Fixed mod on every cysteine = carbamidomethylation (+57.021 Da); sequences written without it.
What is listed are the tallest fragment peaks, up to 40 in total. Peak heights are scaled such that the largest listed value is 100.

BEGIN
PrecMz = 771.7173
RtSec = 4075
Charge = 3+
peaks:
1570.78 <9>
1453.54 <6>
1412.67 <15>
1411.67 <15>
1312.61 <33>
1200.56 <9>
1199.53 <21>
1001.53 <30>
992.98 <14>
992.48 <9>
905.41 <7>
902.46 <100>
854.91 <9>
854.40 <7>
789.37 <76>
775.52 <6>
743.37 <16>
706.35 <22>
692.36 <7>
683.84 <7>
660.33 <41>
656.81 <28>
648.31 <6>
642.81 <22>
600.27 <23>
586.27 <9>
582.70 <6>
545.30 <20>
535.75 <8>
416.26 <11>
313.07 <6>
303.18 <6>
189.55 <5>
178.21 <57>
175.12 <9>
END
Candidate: SK[+114.0429]YIHPDDELVLEDELQR
Conf.: 99%
Mods: a diglycine remnant of ubiquitin on K2
Monoisotopic mass: 2312.1285 Da
Cleavages seen: 13 of 17
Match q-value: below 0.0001
Source protein: DNA polymerase delta subunit 2 (POLD2, P49005)
Residues: 124-141
Observed mass: 2312.130 Da
Assigned peaks: 902.46 is y7+, 789.37 is y6+, 660.33 is y5+, 1312.61 is b10+, 1001.53 is y8+, 656.81 is b10++, 600.27 is b9++, 706.35 is b11++, 1199.53 is b9+, 545.30 is y4+, 743.37 is b5+, 1412.67 is b11+ isotope, 1411.67 is b11+, 992.98 is y16++ isotope, 416.26 is y3+, 175.12 is y1+, 1570.78 is y13+, 992.48 is y16++, 854.91 is y14++ isotope, 535.75 is b8++, 854.40 is y14++, 303.18 is y2+

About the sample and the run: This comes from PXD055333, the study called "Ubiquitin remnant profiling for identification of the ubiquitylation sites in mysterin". In terms of species, the sample is from Homo sapiens. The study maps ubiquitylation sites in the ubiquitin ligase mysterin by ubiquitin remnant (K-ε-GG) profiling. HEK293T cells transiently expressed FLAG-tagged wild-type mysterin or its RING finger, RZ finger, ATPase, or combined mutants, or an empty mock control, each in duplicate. Peptides were generated by digestion with trypsin. These are HCD spectra acquired on Orbitrap Fusion Lumos.